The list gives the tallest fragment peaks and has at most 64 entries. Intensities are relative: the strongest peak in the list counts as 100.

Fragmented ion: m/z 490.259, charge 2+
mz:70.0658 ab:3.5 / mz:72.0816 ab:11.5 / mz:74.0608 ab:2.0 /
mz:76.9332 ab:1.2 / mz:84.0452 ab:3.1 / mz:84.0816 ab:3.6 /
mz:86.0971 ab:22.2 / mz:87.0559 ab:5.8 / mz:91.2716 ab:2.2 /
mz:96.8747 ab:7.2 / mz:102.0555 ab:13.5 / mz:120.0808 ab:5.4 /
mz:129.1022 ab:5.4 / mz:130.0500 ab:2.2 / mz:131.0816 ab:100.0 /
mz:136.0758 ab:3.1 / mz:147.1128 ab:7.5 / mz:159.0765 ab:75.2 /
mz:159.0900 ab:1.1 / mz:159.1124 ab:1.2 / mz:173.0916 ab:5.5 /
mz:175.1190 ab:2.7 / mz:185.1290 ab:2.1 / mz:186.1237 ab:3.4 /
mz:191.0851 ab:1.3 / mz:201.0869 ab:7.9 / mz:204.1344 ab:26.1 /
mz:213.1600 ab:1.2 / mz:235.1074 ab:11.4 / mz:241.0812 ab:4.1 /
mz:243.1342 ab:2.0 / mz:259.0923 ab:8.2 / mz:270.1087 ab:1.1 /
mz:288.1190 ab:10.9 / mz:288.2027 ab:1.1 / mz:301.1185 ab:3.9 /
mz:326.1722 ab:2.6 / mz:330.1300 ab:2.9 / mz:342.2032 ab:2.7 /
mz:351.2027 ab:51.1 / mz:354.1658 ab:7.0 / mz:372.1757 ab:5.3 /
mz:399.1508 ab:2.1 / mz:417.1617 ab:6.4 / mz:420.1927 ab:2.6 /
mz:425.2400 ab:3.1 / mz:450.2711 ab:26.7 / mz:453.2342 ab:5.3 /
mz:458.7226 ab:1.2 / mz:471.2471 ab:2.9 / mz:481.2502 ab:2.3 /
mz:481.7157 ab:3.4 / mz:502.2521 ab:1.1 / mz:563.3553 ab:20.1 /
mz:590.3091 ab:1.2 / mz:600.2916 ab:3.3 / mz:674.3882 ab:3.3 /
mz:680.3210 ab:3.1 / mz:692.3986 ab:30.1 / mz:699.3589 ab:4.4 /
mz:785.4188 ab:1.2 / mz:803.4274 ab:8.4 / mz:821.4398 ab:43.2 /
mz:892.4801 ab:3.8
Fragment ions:
| m/z | ion |
|---|---|
| 147.1128 | y1 |
| 204.1344 | y2 |
| 351.2027 | y3 |
| 450.2711 | y4 |
| 563.3553 | y5 |
| 692.3986 | y6 |
| 821.4398 | y7 |
| 892.4801 | y8 |
| 159.0765 | b2 |
| 288.1190 | b3 |
| 417.1617 | b4 |
| 129.1022 | y1-H2O |
| 186.1237 | y2-H2O |
| 674.3882 | y6-H2O |
| 803.4274 | y7-H2O |
| 270.1087 | b3-H2O |
| 399.1508 | b4-H2O |
| 131.0816 | a2 |
| 481.2502 | parent-H2O 2+ |
| 173.0916 | AE-CO internal |
| 201.0869 | AE internal |
| 213.1600 | IV internal |
| 241.0812 | EE-H2O internal |
| 243.1342 | EI internal |
| 259.0923 | EE internal |
| 330.1300 | AEE internal |
| 342.2032 | EIV internal |
| 354.1658 | EEI-H2O internal |
| 372.1757 | EEI internal |
| 471.2471 | EEIV internal |
| 72.0816 | Imm-V |
| 84.0452 | Imm-E-H2O |
| 84.0816 | Imm-K-NH3 |
| 86.0971 | Imm-L/I |
| 102.0555 | Imm-E |
| 120.0808 | Imm-F |
Match: SAEEIVFGK
How sure: 0.99
Formula: C44H70N10O15
Monoisotopic mass: 978.5022 Da
Intensity explained: 86%
Bond coverage: 8 of 8
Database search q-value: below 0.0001
Observed mass: 978.503 Da
Residues the ladder does not order: none

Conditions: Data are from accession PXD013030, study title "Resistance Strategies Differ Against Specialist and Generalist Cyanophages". Enzyme used for proteolysis: trypsin. Instrument: Q Exactive, HCD.